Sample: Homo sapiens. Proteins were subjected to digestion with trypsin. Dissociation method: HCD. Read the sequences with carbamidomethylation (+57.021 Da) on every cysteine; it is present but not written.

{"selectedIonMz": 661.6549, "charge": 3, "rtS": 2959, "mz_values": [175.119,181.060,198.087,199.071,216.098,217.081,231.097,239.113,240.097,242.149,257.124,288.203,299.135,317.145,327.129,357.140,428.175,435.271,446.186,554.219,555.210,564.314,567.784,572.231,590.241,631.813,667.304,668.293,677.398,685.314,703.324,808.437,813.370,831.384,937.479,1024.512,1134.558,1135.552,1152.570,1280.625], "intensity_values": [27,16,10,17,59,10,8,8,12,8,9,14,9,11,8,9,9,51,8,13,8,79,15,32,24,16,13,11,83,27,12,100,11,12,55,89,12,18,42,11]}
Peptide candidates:
1) SQTEGSIQQSEMLEFLR | 99%
Mods: none
Precursor mass error: +0.7 ppm
Backbone bonds with an ion: 14 of 16
Organism: Homo sapiens
Residues the ladder does not order: S1-Q2, G5-S6
What each peak is:
808.437	y6
1024.512	y8
677.398	y5
564.314	y4
216.098	b2
937.479	y7
435.271	y3
1152.570	y9
572.231	b6-H2O
685.314	b7-H2O
175.119	y1
590.241	b6
1135.552	y9-NH3
199.071	b2-NH3
631.813	y10-H2O 2+
567.784	y9-H2O 2+
288.203	y2
831.384	b8
703.324	b7
1134.558	y9-H2O
317.145	b3
813.370	b8-H2O
1280.625	y10
217.081	internal SE
198.087	b2-H2O
257.124	internal QQ
428.175	b4-H2O
299.135	b3-H2O
446.186	b4
231.097	internal TE
242.149	internal IQ